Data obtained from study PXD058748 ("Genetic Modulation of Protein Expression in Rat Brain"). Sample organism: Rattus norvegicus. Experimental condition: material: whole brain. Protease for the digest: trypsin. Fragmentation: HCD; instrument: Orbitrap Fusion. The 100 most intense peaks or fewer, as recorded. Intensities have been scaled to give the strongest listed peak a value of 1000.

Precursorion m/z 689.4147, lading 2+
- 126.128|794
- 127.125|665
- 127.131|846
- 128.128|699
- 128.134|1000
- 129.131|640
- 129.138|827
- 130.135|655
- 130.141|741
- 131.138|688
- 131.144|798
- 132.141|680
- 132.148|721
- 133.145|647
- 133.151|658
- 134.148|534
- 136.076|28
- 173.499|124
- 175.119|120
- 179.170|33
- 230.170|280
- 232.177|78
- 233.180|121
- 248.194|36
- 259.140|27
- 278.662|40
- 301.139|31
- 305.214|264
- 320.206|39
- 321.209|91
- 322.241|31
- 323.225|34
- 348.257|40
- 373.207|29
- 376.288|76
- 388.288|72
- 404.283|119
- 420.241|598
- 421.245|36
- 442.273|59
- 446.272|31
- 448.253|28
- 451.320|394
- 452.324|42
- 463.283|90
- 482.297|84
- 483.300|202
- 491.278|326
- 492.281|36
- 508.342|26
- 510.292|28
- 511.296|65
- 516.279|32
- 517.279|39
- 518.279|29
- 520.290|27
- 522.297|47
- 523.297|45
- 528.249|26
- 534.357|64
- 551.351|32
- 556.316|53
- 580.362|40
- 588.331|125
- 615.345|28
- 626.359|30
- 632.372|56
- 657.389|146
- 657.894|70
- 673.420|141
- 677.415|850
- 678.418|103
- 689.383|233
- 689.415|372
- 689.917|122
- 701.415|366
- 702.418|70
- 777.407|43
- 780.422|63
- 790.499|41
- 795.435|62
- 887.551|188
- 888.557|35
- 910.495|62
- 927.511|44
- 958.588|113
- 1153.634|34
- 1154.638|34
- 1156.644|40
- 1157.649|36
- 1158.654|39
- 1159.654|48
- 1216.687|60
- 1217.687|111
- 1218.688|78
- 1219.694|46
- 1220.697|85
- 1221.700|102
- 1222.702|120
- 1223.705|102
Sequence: [TMTpro]-DAPLPEK[TMTpro] 0.85; [TMTpro]-DAPIPEK[TMTpro] 0.15
Modifications: a TMTpro tag on the N-terminus and a TMTpro tag on K7 | Precursor mass error: -0.9 ppm | Bond coverage: 6 of 6 | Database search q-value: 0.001 | Order taken from the database: none
Ion assignments, taking the likeliest candidate: tag reporter = 126.128, tag reporter = 127.125, tag reporter = 127.131, tag reporter = 128.128, tag reporter = 128.134, tag reporter = 129.131, tag reporter = 129.138, tag reporter = 130.135, tag reporter = 130.141, tag reporter = 131.138, tag reporter = 131.144, tag reporter = 132.141, tag reporter = 132.148, tag reporter = 133.145, tag reporter = 133.151, tag reporter = 134.148, cleaved tag = 305.214, b1 = 420.241, b1 isotope = 421.245, y1 = 451.320, y1 isotope = 452.324, a2 = 463.283, b2 = 491.278, b2 isotope = 492.281, y2 = 580.362, b3 = 588.331, a4 = 673.420, y3 = 677.415, y3 isotope = 678.418, parent++ = 689.415, parent++ isotope = 689.917, b4 = 701.415, b4 isotope = 702.418, y4 = 790.499, y5 = 887.551, y5 isotope = 888.557, b6 = 927.511, y6 = 958.588